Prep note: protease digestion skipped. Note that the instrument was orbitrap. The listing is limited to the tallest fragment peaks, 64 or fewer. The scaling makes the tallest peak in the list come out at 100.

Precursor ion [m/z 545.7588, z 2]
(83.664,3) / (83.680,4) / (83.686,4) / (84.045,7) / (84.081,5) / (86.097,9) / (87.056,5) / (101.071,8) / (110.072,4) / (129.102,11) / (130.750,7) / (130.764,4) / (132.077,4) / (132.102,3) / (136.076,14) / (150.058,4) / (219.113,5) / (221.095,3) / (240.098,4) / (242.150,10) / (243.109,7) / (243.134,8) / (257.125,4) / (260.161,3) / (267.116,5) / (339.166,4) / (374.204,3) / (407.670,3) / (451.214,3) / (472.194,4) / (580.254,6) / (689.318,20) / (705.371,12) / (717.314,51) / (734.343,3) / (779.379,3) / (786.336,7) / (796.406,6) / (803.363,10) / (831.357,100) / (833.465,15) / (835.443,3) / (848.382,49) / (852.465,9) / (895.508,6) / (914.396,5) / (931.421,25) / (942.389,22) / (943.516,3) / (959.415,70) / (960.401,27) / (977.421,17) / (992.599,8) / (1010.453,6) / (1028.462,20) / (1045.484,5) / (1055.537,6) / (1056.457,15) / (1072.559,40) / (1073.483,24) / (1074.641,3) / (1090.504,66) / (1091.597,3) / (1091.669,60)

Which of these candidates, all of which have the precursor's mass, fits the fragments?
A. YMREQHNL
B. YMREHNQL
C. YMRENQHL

B fits best. The b and y ions that match come to 5 for A, 9 for B and 5 for C.

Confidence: 0.99
Fragment matches: [(84.045, "Imm-E-H2O"), (86.097, "Imm-L/I"), (87.056, "Imm-N"), (101.071, "Imm-Q"), (110.072, "Imm-H"), (132.102, "y(1)"), (136.076, "Imm-Y"), (242.150, "y(2)-H2O"), (243.134, "y(2)-NH3"), (260.161, "y(2)"), (267.116, "a(2)"), (374.204, "y(3)"), (407.670, "b(6)-NH3++"), (451.214, "b(3)"), (580.254, "b(4)"), (689.318, "a(5)"), (717.314, "b(5)"), (779.379, "y(6)-NH3"), (796.406, "y(6)"), (803.363, "a(6)"), (831.357, "b(6)"), (931.421, "a(7)"), (942.389, "b(7)-NH3"), (959.415, "b(7)"), (1090.504, "precursor")]